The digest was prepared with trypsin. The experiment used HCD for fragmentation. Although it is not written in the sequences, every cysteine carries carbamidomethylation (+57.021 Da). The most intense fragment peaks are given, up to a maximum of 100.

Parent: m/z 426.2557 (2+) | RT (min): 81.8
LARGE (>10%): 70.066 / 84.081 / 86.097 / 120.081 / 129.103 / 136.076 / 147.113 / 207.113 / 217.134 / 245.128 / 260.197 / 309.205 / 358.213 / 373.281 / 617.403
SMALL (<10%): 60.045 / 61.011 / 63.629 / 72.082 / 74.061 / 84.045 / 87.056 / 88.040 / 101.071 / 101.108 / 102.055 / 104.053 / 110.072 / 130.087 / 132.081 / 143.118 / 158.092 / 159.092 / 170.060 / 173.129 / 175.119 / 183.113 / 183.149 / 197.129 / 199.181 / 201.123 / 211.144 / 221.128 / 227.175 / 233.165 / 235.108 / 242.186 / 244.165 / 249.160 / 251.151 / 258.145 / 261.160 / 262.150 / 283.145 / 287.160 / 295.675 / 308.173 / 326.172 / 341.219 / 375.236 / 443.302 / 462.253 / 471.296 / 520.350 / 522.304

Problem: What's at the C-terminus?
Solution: K, that is, lysine.

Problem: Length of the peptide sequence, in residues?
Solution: 7 amino acid residues.

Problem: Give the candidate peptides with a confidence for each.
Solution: AYPFLLK (confidence 98%)

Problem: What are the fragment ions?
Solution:
147.113,y1
260.197,y2
373.281,y3
520.350,y4
617.403,y5
309.205,y5++
235.108,b2
129.103,y1-H2O
130.087,y1-NH3
242.186,y2-H2O
207.113,a2
199.181,internal LL-CO
217.134,internal PF-CO
227.175,internal LL
233.165,internal FL-CO
245.128,internal PF
261.160,internal FL
358.213,internal PFL
471.296,internal PFLL
70.066,imm(P)
84.081,imm(K-NH3)
86.097,imm(L/I)
101.108,imm(K)
120.081,imm(F)
136.076,imm(Y)

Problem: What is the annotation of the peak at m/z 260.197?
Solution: The peak at m/z 260.197 is the ion y2, which here means the last 2 residues (LK), charge 1+.